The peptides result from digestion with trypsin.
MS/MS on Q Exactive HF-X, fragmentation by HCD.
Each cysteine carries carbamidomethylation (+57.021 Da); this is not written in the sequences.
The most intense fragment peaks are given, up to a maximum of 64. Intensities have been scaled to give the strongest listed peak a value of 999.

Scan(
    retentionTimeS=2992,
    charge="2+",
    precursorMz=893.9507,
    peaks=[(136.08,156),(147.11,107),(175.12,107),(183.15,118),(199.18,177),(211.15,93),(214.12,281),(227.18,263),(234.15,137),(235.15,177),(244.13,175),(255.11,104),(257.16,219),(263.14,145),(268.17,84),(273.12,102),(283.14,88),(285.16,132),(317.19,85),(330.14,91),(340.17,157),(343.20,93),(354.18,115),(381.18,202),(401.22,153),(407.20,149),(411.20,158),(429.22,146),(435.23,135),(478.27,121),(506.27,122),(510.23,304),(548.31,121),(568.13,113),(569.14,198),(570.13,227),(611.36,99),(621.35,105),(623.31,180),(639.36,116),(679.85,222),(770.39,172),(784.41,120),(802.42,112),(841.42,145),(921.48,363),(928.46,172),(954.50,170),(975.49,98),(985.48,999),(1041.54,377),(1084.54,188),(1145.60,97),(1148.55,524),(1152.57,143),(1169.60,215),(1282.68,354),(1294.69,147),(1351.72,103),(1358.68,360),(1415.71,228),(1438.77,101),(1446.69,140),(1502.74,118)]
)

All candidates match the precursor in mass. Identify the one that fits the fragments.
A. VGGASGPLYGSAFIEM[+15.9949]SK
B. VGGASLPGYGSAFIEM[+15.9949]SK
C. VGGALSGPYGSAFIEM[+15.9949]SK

Choose A, VGGASGPLYGSAFIEM[+15.9949]SK. Matched b and y ions by option: 19 for A, 16 for B and 15 for C.

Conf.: secure, 99%
Fragment assignments: y1 at 147.11; y2 at 234.15; y3 at 381.18; y4 at 510.23; y5 at 623.31; y6 at 770.39; y7 at 841.42; y8 at 928.46; y9 at 985.48; y10 at 1148.55; y12 at 1358.68; y12++ at 679.85; y13 at 1415.71; y14 at 1502.74; b3 at 214.12; b4 at 285.16; b6 at 429.22; b8 at 639.36; b9 at 802.42; y3-CH4SO at 317.19; y9-CH4SO at 921.48; y10-CH4SO at 1084.54; y12-CH4SO at 1294.69; y13-CH4SO at 1351.72; b5-H2O at 354.18; b6-H2O at 411.20; b8-H2O at 621.35; b9-H2O at 784.41; a4 at 257.16; a6 at 401.22; a8 at 611.36; int(PL-CO) at 183.15; int(PL) at 211.15; int(GPL) at 268.17; int(GGAS) at 273.12; Y immonium at 136.08
Probably co-isolated: VYSGVLQSGSYVLNSSK, charge 2, m/z 894.47; its peaks: b2 at 263.14; b4 at 407.20; y4 at 435.23; b5 at 506.27; y5 at 548.31; y9 at 954.50; y10 at 1041.54; y11 at 1169.60; y12 at 1282.68; y14 at 1438.77